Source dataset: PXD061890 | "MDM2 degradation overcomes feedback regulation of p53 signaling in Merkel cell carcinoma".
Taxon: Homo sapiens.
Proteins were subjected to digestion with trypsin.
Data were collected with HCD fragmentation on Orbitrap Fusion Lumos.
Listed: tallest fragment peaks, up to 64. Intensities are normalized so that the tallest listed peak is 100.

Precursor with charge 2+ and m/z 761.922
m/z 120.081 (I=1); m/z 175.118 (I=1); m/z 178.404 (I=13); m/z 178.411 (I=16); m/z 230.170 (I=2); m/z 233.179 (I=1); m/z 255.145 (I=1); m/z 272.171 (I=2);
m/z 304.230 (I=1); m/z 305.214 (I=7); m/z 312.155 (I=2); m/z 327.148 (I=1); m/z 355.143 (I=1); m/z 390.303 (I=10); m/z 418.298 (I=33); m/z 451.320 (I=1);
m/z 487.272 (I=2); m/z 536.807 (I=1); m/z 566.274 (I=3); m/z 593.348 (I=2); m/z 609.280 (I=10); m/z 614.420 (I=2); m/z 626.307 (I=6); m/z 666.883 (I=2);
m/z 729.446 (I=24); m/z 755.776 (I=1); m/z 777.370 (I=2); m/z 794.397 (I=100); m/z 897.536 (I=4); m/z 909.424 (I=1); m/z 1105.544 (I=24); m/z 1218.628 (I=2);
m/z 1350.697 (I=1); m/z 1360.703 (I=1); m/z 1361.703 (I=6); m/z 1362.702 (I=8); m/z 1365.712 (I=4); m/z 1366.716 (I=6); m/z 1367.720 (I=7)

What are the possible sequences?
[TMTpro]-LPVDPAPPC[Carbamidomethyl]PR, very high

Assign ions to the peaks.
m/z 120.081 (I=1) unknown; m/z 175.118 (I=1) y1; m/z 178.404 (I=13) unknown; m/z 178.411 (I=16) unknown; m/z 230.170 (I=2) unknown; m/z 233.179 (I=1) unknown; m/z 255.145 (I=1) y2-NH3; m/z 272.171 (I=2) y2;
m/z 304.230 (I=1) unknown; m/z 305.214 (I=7) tag ion; m/z 312.155 (I=2) int PVD; m/z 327.148 (I=1) unknown; m/z 355.143 (I=1) int PPC[Carbamidomethyl]; m/z 390.303 (I=10) a1; m/z 418.298 (I=33) b1; m/z 451.320 (I=1) unknown;
m/z 487.272 (I=2) unknown; m/z 536.807 (I=1) unknown; m/z 566.274 (I=3) unknown; m/z 593.348 (I=2) unknown; m/z 609.280 (I=10) y5-NH3; m/z 614.420 (I=2) b3; m/z 626.307 (I=6) y5; m/z 666.883 (I=2) unknown;
m/z 729.446 (I=24) b4; m/z 755.776 (I=1) unknown; m/z 777.370 (I=2) y7-NH3; m/z 794.397 (I=100) y7; m/z 897.536 (I=4) b6; m/z 909.424 (I=1) y8; m/z 1105.544 (I=24) y10; m/z 1218.628 (I=2) unknown;
m/z 1350.697 (I=1) unknown; m/z 1360.703 (I=1) unknown; m/z 1361.703 (I=6) unknown; m/z 1362.702 (I=8) unknown; m/z 1365.712 (I=4) unknown; m/z 1366.716 (I=6) unknown; m/z 1367.720 (I=7) unknown

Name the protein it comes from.
E1A-binding protein p400 (EP400, Q96L91), residues 686 to 696.

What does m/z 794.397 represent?
The peak at m/z 794.397 comes from y7, that is, the last 7 residues (PAPPCPR), charge 1+.

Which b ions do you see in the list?
b1, b3, b4 and b6.

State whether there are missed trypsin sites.
No site was missed.